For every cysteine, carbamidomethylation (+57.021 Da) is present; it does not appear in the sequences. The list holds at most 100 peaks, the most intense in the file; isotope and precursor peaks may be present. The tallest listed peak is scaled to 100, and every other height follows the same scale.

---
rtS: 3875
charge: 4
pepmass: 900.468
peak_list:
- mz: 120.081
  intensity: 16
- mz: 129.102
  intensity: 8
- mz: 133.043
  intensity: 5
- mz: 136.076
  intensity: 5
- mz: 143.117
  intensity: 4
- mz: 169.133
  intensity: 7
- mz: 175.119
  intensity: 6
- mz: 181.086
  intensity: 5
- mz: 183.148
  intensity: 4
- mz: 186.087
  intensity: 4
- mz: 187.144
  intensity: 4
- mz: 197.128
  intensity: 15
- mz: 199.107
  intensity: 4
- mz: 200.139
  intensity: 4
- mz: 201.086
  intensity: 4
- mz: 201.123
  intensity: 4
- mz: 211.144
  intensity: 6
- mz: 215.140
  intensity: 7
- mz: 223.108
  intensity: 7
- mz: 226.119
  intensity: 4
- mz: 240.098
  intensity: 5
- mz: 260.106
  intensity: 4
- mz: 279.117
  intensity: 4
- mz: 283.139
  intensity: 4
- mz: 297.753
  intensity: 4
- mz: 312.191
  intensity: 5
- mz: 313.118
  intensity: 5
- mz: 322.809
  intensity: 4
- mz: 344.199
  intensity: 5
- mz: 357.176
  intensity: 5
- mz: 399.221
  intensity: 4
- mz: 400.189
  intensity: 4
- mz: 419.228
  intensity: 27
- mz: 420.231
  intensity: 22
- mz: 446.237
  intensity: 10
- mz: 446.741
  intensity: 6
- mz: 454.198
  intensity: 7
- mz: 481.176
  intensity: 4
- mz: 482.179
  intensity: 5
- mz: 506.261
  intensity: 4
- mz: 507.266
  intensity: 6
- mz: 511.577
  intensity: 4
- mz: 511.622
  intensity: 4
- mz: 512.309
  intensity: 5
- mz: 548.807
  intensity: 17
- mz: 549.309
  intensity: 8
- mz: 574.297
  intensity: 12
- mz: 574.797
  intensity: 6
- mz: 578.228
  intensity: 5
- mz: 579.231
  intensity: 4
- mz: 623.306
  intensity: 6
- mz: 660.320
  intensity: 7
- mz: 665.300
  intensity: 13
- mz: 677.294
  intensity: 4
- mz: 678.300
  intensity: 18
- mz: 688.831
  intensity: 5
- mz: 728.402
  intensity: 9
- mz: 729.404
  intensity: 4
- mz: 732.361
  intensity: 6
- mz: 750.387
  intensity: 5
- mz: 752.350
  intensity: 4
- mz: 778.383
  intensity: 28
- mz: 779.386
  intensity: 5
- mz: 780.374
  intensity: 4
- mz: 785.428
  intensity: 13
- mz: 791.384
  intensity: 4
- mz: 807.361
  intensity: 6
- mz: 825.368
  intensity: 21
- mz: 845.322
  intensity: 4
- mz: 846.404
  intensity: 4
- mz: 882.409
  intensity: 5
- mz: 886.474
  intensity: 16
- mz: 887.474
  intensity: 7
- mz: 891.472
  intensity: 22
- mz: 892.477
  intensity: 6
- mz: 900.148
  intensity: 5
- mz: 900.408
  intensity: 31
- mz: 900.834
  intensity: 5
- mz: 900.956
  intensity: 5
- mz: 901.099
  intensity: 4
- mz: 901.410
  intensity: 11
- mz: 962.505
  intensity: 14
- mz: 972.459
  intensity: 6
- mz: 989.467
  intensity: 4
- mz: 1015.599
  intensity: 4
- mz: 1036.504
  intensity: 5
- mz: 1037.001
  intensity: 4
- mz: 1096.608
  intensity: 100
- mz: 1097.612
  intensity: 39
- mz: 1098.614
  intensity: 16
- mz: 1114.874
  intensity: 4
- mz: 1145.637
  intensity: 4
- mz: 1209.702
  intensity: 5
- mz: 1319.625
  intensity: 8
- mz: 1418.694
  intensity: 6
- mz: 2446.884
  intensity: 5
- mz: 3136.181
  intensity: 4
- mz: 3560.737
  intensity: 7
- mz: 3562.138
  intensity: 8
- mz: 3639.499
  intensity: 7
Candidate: HAGDLGNIIANADGVAETTLVDNQIPLTGPNSVVGR (prob. 0.90)
Elemental formula: C153H252N46O54
Monoisotopic mass: 3597.8387 Da
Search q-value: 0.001
Order taken from the database: H1-N7, N11-A12, D13-G14, A16-Q24, P26-L27, P30-G35
Peaks accounted for: 175.119 is y1, 183.148 is internal-IP-CO, 186.087 is internal-AN, 187.144 is internal-TL-CO, 197.128 is internal-TL-H2O, 201.086 is internal-AE, 211.144 is internal-IP, 215.140 is internal-TL, 312.191 is internal-PLT, 357.176 is internal-AGDL, 446.237 is b9²⁺, 446.741 is b9²⁺ isotope, 548.807 is y11²⁺, 549.309 is y11²⁺ isotope, 574.297 is b12²⁺, 574.797 is b12²⁺ isotope, 660.320 is b14²⁺, 665.300 is b7, 728.402 is y7, 729.404 is y7 isotope, 750.387 is a8, 778.383 is b8, 779.386 is b8 isotope, 785.428 is y8, 886.474 is y9, 887.474 is y9 isotope, 891.472 is b9, 892.477 is b9 isotope, 962.505 is b10, 1096.608 is y11, 1097.612 is y11 isotope, 1098.614 is y11 2nd isotope, 1209.702 is y12, 1319.625 is b14, 1418.694 is b15

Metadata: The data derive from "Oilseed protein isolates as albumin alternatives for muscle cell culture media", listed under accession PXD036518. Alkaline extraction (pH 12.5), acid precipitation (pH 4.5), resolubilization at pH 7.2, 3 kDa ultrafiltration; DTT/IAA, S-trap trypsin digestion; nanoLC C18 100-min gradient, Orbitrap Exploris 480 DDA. Conditions of this sample: organism: Brassica napus; material: rapeseed protein isolate; extract: alkaline extraction, acid precipitation, soluble at pH 7.2, ultrafiltration 3 kDa. Proteins were digested with trypsin. The mass spectrometer used was Orbitrap Exploris 480, with HCD as the fragmentation method.